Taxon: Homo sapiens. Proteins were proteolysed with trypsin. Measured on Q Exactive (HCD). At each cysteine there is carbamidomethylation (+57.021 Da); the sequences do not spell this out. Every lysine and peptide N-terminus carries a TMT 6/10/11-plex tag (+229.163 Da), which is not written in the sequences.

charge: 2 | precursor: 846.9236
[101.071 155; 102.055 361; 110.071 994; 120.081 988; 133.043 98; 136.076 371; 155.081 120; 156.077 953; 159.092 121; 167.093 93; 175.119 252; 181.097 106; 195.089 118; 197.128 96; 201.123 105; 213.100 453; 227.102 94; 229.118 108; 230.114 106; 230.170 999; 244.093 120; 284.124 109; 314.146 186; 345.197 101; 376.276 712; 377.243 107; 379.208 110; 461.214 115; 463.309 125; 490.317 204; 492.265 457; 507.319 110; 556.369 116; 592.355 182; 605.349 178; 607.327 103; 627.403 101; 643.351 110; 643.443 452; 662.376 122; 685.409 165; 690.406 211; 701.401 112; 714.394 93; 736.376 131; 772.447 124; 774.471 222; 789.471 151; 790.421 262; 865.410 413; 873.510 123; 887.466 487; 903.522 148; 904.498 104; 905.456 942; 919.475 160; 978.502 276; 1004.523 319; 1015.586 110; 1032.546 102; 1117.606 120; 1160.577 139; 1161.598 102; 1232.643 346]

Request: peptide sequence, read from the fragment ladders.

Given a precursor m/z of 846.9236 and a charge of 2+, the neutral mass equals 1691.833 Da.

y series, read from the C-terminus, starting from water plus a proton (19.018):
y1 156.077: +137.059 = H
y2 213.100: +57.023 = G
y3 314.146: +101.046 = T
y4 461.214: +147.068 = F
What is left from the last y ion to MH+: 1231.63 = a stretch of undetermined residues

In the b series, reading runs from the N-terminus and begins at a proton (1.007):
b2 492.265: +491.258 = a gap that may be D + F, or M + M, after taking off the terminal +229.16 (this step gives no order)
b3 605.349: +113.084 = L/I
b4 662.376: +57.027 = G
b5 790.421: +128.045 = Q
b6 905.456: +115.035 = D
b7 1004.523: +99.067 = V
b8 1117.606: +113.083 = L/I
b9 1232.643: +115.037 = D

Result: (491.258 Da)LGQDVLDFTGH, incomplete where a mass is shown. Each L may be isoleucine.

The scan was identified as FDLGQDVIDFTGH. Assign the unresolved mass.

[+229.1629]-FD accounts for the 491.258 gap (calc. 491.258).
The peptide's calculated mass is 1691.836 Da.

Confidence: 0.99
Marked peaks:
mz,ion
101.071,Imm-Q
110.071,Imm-H
120.081,Imm-F
156.077,y1
195.089,y2-H2O
201.123,DL-CO internal
213.100,y2
229.118,DL internal
230.170,whole tag
244.093,QD internal
314.146,y3
461.214,y4
492.265,b2
605.349,b3
662.376,b4
790.421,b5
905.456,b6
1004.523,b7
1117.606,b8
1232.643,b9